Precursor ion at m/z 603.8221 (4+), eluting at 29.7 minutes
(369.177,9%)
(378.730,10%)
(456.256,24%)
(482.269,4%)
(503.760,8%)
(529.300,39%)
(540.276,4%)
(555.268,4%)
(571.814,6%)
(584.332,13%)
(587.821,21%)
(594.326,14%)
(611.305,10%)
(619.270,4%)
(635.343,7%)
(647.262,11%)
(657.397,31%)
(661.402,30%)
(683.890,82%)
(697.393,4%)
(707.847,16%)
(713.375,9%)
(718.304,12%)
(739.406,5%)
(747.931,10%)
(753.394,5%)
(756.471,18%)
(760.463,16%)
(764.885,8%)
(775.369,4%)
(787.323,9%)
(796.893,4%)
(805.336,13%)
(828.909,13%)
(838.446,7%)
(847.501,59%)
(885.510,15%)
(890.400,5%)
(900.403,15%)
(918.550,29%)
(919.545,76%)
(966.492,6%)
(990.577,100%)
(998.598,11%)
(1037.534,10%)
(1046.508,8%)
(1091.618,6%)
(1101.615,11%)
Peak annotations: y5 529.300; y6 +K 657.397; y7 +V 756.471; y7++ 378.730; y8 +E 885.510; y9 +L 998.598; y13++ 683.890; y13+++ 456.256; y14++ +K 747.931; b5 647.262; b6 +A 718.304; b7 +S 805.336; b9 +LK 1046.508; b13++ 707.847; b15++ +LE 828.909; y14-NH3++ 739.406; b7-H2O 787.323; b8-H2O 900.403; a5 619.270; p-CH4SO++++ 587.821; int. PGDV 369.177; int. PGDVLE 611.305
Likeliest peptide: M[Oxidation]SQHFASLKPGDVLEVKGPVEK, probability 90%
Modified residues: oxidation on M1
Chemical formula: C107H174N28O33S
Theoretical neutral mass: 2411.2519 Da
Matched intensity: 46%
Bond coverage: 10 of 21
Species: Arabidopsis thaliana

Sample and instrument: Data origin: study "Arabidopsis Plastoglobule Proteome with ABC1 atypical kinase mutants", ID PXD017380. Organism(s): Arabidopsis thaliana. The sample: strain: Col-0; time: 2.5 weeks growth; medium: soil, 16 hour photoperiod. Digestion: trypsin. Instrument used: Q Exactive.